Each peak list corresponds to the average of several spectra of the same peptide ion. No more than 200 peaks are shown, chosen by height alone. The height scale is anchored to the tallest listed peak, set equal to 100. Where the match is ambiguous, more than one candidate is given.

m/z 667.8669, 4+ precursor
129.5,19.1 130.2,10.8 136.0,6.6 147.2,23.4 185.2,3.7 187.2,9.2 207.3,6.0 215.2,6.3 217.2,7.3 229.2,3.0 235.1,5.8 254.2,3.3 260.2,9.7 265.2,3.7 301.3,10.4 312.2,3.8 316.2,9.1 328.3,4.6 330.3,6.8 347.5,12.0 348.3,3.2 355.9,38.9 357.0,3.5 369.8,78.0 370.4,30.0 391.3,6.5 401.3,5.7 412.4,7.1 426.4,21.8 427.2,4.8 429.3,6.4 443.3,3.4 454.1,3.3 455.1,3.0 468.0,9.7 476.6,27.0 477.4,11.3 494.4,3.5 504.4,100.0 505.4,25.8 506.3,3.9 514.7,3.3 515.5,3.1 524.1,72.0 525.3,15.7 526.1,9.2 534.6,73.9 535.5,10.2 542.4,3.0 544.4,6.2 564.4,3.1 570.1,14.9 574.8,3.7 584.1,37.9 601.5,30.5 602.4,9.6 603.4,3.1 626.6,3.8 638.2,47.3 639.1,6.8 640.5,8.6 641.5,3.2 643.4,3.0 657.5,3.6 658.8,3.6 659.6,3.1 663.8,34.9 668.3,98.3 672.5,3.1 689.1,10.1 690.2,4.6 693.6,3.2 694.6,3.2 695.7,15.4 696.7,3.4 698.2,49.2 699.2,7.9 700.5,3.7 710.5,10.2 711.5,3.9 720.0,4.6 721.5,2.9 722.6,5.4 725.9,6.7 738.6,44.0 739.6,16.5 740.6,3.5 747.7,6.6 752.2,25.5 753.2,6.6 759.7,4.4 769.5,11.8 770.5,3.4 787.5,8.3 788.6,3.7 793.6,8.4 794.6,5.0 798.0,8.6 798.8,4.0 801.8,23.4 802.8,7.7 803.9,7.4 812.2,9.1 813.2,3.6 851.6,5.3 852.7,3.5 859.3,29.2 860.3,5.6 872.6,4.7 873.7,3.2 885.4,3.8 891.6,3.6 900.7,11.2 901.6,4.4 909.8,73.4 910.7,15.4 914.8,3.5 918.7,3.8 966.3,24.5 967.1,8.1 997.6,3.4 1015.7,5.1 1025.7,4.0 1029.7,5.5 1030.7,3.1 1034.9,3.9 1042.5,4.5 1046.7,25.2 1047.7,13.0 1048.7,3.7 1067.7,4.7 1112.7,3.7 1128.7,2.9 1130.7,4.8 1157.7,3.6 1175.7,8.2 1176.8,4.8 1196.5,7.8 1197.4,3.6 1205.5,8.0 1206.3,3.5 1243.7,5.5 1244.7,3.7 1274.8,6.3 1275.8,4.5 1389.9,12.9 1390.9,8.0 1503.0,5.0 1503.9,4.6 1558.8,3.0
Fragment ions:
ion	m/z
y1 +K	147.2
y2 +L	260.2
y4 +FS	494.4
y7 +PTT	793.6
y9 +PR	1046.7
y9 2+	524.1
y10 +E	1175.7
y11 +V	1274.8
y11 2+	638.2
y12 +D	1389.9
y12 2+	695.7
y13 +I	1503.0
y13 2+	752.2
y14 2+ +V	801.8
y15 2+ +D	859.3
y16 2+ +T	909.8
y17 2+ +L	966.3
b3 +RFS	391.3
b4 +L	504.4
b5 +P	601.5
b5 2+	301.3
b6 +H	738.6
b6 2+	369.8
b7 2+ +L	426.4
b9 +TD	1067.7
b9 2+	534.6
b10 2+ +V	584.1
b11 2+ +I	640.5
b12 2+ +D	698.2
b14 2+ +VE	812.2
y3-NH3	330.3
y10-H2O	1157.7
y16-H2O 2+	900.7
b6-NH3	721.5
b12-H2O 2+	689.1
a6	710.5
precursor-H2O 4+	663.8
b4 iso1	505.4
b5 iso1	602.4
b6 iso1	739.6
y7 iso1	794.6
y9 iso1	1047.7
y10 iso1	1176.8
y11 iso1	1275.8
y12 iso1	1390.9
y13 iso1	1503.9
Best match: RFSLPHLTDVIDVEPRPTTFSLK (99%)
PTMs: none; Formula: C122H194N32O35; Calculated mass: 2667.4384 Da; Bonds covered: 16 of 22

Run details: Origin (species): Zea mays. The data were collected using HCD fragmentation. Fragment tolerance: 0.5 m/z.